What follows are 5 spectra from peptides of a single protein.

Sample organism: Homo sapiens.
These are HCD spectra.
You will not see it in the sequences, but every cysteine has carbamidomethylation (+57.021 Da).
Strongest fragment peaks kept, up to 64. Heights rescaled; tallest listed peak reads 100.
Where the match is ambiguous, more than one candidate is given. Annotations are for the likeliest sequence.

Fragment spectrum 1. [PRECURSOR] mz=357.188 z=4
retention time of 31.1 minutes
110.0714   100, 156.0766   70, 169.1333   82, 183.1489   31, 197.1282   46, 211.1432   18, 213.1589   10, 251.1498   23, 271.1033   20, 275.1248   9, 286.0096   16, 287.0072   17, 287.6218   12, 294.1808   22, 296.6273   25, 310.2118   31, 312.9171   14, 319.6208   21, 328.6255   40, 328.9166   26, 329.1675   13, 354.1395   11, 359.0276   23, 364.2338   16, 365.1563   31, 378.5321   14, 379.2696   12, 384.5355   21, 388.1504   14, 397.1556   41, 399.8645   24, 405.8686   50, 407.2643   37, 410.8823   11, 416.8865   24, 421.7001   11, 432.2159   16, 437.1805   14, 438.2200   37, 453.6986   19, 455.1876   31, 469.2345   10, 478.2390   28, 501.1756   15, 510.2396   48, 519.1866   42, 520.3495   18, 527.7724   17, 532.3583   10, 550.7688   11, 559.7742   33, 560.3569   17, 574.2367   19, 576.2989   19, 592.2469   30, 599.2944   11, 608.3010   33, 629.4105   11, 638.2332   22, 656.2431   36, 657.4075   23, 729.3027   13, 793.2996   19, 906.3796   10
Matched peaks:
mz,ion
156.0766,y1+ +H
271.1033,y2+ +D
519.1866,y4+ +TM(+15.99)
656.2431,y5+ +H
328.6255,y5++
793.2996,y6+ +H
397.1556,y6++
906.3796,y7+ +L
453.6986,y7++
510.2396,y8++ +L
559.7742,y9++ +V
608.3010,y10++ +P
405.8686,y10+++
438.2200,y11+++ +P
328.9166,y11++++
211.1432,b2+ +LP
407.2643,b4+ +PV
520.3495,b5+ +L
354.1395,y3-CH4SO+
455.1876,y4-CH4SO+
501.1756,y4-H2O+
592.2469,y5-CH4SO+
638.2332,y5-H2O+
296.6273,y5-CH4SO++
319.6208,y5-H2O++
729.3027,y6-CH4SO+
365.1563,y6-CH4SO++
388.1504,y6-H2O++
421.7001,y7-CH4SO++
478.2390,y8-CH4SO++
527.7724,y9-CH4SO++
550.7688,y9-H2O++
576.2989,y10-CH4SO++
599.2944,y10-H2O++
183.1489,a2+
379.2696,a4+
169.1333,PV-CO internal
197.1282,PV internal
213.1589,VL internal
251.1498,LH internal
275.1248,HH internal
294.1808,PPV internal
310.2118,PVL internal
364.2338,LLH internal
560.3569,PVLLH internal
657.4075,PPVLLH internal
110.0714,imm. H
329.1675,y11++++ iso1
Peptide call: LPPVLLHHTM(+15.99)DH
Certainty: confident

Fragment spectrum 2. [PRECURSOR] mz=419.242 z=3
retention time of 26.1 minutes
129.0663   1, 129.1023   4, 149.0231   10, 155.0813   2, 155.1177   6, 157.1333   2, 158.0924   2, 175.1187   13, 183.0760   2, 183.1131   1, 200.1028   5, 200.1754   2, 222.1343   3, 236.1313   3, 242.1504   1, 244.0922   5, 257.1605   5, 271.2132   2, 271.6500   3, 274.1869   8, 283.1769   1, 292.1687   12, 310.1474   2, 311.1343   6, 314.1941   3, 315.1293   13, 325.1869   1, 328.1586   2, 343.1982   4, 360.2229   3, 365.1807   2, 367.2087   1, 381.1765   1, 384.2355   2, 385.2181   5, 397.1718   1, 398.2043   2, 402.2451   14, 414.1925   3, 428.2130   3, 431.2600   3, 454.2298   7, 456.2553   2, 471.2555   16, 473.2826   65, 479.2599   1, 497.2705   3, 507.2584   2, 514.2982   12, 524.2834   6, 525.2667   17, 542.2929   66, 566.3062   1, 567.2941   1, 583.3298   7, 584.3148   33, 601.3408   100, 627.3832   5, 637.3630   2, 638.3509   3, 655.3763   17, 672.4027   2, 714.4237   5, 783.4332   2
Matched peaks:
mz,ion
175.1187,y1+ +R
274.1869,y2+ +V
402.2451,y3+ +Q
473.2826,y4+ +A
601.3408,y5+ +Q
714.4237,y6+ +I
343.1982,b3+ +KVD
471.2555,b4+ +Q
236.1313,b4++
542.2929,b5+ +A
271.6500,b5++
655.3763,b6+ +I
783.4332,b7+ +Q
158.0924,y1-NH3+
257.1605,y2-NH3+
384.2355,y3-H2O+
385.2181,y3-NH3+
456.2553,y4-NH3+
584.3148,y5-NH3+
325.1869,b3-H2O+
454.2298,b4-NH3+
524.2834,b5-H2O+
525.2667,b5-NH3+
637.3630,b6-H2O+
638.3509,b6-NH3+
200.1754,a2+
514.2982,a5+
627.3832,a6+
200.1028,QA internal
242.1504,IQ internal
244.0922,DQ internal
315.1293,DQA internal
328.1586,QAQ internal
428.2130,DQAI internal
Peptide call: KVDQAIQAQVR
Certainty: confident

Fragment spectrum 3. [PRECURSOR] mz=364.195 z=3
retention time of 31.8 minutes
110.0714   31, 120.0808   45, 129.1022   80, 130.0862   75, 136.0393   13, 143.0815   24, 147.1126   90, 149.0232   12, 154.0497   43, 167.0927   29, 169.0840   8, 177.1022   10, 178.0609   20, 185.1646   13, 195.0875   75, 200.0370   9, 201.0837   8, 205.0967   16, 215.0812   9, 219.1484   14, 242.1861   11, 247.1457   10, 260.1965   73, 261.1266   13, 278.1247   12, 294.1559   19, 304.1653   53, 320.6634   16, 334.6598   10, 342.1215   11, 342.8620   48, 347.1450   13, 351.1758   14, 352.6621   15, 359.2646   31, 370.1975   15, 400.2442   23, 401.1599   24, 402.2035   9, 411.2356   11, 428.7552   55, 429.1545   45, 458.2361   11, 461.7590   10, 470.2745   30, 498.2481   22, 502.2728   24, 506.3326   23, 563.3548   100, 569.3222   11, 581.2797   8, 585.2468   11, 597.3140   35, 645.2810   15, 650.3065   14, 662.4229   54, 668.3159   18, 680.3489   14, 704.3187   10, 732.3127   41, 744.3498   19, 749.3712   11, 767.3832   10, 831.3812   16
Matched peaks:
mz,ion
147.1126,y1+ +K
260.1965,y2+ +I
359.2646,y3+ +V
506.3326,y4+ +F
563.3548,y5+ +G
662.4229,y6+ +V
400.2442,y7++ +H
428.7552,y8++ +G
502.2728,y9++ +M(+15.99)
429.1545,b4+
215.0812,b4++
585.2468,b6+ +VG
732.3127,b7+ +F
831.3812,b8+ +V
129.1022,y1-H2O+
130.0862,y1-NH3+
242.1861,y2-H2O+
470.2745,y9-CH4SO++
668.3159,b7-CH4SO+
767.3832,b8-CH4SO+
401.1599,a4+
704.3187,a7+
342.8620,prec-CH4SO+++
167.0927,GH-CO internal
177.1022,GF-CO internal
195.0875,GH internal
205.0967,GF internal
219.1484,FV-CO internal
247.1457,FV internal
294.1559,GHV internal
304.1653,VGF internal
342.1215,M(+15.99)GH internal
351.1758,GHVG internal
110.0714,imm. H
120.0808,imm. F
Peptide call: SM(+15.99)GHVGFVIK
Certainty: confident

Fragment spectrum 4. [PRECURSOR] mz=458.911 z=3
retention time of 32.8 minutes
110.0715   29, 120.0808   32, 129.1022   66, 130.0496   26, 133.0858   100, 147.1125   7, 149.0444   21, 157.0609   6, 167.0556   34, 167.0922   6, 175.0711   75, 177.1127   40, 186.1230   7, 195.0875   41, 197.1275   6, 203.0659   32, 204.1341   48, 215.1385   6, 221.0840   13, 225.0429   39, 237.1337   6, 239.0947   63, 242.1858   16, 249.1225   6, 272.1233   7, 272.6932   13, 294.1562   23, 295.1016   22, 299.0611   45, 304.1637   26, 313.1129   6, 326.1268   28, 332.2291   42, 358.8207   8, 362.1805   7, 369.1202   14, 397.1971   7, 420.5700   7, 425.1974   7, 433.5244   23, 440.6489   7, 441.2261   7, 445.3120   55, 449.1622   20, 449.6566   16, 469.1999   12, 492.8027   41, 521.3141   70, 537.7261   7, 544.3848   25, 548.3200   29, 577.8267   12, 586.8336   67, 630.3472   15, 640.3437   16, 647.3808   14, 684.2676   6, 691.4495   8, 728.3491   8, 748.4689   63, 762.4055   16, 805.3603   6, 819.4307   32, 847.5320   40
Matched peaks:
mz,ion
204.1341,y2+ +KG
332.2291,y3+ +K
445.3120,y4+ +I
544.3848,y5+ +V
272.6932,y5++
691.4495,y6+ +F
748.4689,y7+ +G
847.5320,y8+ +V
492.8027,y9++ +H
521.3141,y10++ +G
586.8336,y11++ +M
630.3472,y12++ +S
420.5700,y12+++
203.0659,b2+ +DS
186.1230,y2-H2O+
175.0711,a2+
167.0922,GH-CO internal
195.0875,GH internal
237.1337,HV internal
242.1858,IK internal
294.1562,GHV internal
304.1637,VGF internal
326.1268,MGH internal
425.1974,MGHV internal
441.2261,HVGF internal
110.0715,imm. H
120.0808,imm. F
Peptide call: DSMGHVGFVIKKG
Certainty: confident

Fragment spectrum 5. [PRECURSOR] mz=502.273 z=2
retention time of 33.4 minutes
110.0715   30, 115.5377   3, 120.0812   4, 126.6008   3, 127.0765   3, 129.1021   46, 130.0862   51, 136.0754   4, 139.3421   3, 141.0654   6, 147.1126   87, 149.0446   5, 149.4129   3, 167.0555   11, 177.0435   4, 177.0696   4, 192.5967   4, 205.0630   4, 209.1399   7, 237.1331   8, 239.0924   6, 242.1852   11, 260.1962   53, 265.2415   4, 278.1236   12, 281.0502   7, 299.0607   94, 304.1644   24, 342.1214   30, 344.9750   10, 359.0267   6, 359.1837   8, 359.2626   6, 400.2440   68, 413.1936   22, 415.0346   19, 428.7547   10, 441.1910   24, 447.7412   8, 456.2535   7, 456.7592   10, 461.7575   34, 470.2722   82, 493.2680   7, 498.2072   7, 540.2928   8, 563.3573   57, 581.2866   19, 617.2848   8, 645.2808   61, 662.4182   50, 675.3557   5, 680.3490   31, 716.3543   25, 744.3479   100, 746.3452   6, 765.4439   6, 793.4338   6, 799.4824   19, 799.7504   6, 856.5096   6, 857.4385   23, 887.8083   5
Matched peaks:
mz,ion
147.1126,y1+ +K
260.1962,y2+ +I
359.2626,y3+ +V
563.3573,y5+ +GF
662.4182,y6+ +V
799.4824,y7+ +H
400.2440,y7++
856.5096,y8+ +G
428.7547,y8++
205.0630,b2+ +M(+15.99)G
342.1214,b3+ +H
441.1910,b4+ +V
498.2072,b5+ +G
645.2808,b6+ +F
744.3479,b7+ +V
857.4385,b8+ +I
129.1021,y1-H2O+
130.0862,y1-NH3+
242.1852,y2-H2O+
141.0654,b2-CH4SO+
278.1236,b3-CH4SO+
680.3490,b7-CH4SO+
793.4338,b8-CH4SO+
177.0696,a2+
413.1936,a4+
617.2848,a6+
716.3543,a7+
470.2722,prec-CH4SO++
493.2680,prec-H2O++
209.1399,HV-CO internal
237.1331,HV internal
304.1644,VGF internal
110.0715,imm. H
120.0812,imm. F
Peptide call: M(+15.99)GHVGFVIK
Certainty: confident

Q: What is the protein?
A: Syntenin-2 (SDCBP2, Q9H190).

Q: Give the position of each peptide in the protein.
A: KVDQAIQAQVR (12-22), DSMGHVGFVIKKG (198-210), SMGHVGFVIK (199-208), MGHVGFVIK (200-208), LPPVLLHHTMDH (276-287).

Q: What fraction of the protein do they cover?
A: Coverage 12% (36/292 residues).